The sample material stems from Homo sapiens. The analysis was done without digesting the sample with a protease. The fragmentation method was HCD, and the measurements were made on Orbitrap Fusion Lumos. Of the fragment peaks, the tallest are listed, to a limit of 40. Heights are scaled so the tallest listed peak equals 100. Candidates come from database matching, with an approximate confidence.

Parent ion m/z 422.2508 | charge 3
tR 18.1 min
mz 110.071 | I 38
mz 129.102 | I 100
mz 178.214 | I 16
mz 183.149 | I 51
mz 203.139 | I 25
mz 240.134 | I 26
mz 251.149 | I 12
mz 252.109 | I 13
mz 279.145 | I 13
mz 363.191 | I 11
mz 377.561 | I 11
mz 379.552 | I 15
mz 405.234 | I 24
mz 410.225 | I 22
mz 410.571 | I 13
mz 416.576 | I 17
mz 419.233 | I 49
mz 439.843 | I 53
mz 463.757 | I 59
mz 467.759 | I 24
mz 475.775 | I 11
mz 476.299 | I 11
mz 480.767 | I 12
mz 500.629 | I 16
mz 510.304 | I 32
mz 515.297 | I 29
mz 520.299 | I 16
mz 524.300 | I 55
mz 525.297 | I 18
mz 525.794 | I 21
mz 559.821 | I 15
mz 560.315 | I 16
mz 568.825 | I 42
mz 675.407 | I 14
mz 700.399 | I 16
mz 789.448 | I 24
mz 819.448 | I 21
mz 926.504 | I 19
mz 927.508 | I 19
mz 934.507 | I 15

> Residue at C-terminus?
That is alanine (A).

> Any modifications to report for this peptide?
Nope.

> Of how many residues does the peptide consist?
Peptide length = 11 residues.

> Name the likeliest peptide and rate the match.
{"KPIHNSKEKIA": 0.99}

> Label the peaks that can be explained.
203.139,y2
675.407,y6
789.448,y7
926.504,y8
463.757,y8(2+)
520.299,y9(2+)
568.825,y10(2+)
379.552,y10(3+)
476.299,b4
934.507,b8
467.759,b8(2+)
559.821,y10-H2O(2+)
560.315,y10-NH3(2+)
416.576,parent-NH3(3+)
110.071,imm H
927.508,y8 iso1